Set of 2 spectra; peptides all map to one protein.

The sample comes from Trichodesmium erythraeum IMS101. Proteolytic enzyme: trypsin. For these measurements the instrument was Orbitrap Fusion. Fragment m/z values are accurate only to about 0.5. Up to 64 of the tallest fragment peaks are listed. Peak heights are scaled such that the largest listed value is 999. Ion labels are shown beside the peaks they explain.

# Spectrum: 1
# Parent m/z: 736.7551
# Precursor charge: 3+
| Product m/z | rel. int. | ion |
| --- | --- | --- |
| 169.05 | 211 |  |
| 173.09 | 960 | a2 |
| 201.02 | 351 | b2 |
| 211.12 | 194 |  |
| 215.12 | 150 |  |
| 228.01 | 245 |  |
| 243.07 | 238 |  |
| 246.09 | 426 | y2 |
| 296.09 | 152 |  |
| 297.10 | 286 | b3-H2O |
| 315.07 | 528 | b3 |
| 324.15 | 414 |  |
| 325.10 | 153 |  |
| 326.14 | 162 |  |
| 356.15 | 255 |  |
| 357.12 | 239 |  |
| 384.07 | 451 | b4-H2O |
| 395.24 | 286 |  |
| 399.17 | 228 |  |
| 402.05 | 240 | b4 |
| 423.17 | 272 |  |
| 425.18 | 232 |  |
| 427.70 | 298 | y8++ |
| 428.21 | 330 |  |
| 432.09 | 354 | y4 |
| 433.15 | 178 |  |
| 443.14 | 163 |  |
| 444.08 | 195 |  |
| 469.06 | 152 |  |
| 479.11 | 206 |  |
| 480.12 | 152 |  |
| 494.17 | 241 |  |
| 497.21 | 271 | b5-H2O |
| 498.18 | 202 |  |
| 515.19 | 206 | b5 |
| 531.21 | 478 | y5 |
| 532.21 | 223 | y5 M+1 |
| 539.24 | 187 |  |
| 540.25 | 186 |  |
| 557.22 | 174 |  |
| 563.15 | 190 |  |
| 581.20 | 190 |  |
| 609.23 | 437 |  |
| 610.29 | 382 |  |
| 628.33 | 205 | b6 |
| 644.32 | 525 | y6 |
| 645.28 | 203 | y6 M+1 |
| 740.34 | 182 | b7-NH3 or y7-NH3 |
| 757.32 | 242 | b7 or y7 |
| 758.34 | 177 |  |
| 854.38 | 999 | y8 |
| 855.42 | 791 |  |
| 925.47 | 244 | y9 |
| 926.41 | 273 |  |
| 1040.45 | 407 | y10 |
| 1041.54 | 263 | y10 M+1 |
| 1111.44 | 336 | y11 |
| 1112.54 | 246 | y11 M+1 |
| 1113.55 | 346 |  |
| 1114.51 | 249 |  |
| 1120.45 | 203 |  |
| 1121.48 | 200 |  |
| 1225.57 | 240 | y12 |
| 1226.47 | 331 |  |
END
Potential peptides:
- SINSILEIINADAPLLVADVK, probability 0.99

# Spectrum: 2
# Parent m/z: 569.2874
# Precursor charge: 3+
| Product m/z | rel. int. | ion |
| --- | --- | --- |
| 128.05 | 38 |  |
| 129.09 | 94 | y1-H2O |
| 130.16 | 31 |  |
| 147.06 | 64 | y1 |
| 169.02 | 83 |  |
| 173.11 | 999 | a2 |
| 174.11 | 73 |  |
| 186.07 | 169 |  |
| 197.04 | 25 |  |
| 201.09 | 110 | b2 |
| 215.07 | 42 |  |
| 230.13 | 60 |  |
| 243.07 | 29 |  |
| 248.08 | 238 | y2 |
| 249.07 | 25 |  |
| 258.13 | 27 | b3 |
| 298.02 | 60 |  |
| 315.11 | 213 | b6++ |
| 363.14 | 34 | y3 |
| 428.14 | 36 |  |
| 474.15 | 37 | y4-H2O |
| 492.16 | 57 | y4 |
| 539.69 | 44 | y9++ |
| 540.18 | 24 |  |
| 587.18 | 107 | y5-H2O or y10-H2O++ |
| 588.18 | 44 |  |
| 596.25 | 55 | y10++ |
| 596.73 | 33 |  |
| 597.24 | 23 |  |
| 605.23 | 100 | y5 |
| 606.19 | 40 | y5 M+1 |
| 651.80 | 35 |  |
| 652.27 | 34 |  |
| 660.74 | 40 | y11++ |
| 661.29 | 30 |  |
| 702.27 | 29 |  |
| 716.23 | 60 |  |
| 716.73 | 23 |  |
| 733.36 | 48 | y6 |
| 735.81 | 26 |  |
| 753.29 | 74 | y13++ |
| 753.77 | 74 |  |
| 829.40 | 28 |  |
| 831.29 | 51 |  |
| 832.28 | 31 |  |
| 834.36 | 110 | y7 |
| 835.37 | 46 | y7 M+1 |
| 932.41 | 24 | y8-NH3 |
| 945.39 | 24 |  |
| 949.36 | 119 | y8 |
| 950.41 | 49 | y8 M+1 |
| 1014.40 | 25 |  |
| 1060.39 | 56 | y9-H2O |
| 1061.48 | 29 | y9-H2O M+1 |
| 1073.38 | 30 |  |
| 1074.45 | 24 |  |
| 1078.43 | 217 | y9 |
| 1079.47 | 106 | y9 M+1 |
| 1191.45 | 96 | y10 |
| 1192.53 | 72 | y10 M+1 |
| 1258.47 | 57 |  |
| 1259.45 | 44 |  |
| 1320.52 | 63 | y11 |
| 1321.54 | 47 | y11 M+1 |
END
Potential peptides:
- SIGQEIEDTKIEDTK, probability 0.99

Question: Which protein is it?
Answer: Glutamate--tRNA ligase (gltX, Q119Z5).

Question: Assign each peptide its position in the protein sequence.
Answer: SINSILEIINADAPLLVADVK (403-423), SIGQEIEDTKIEDTK (477-491).

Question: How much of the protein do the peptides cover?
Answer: Coverage: 36 of 881 residues, 4%.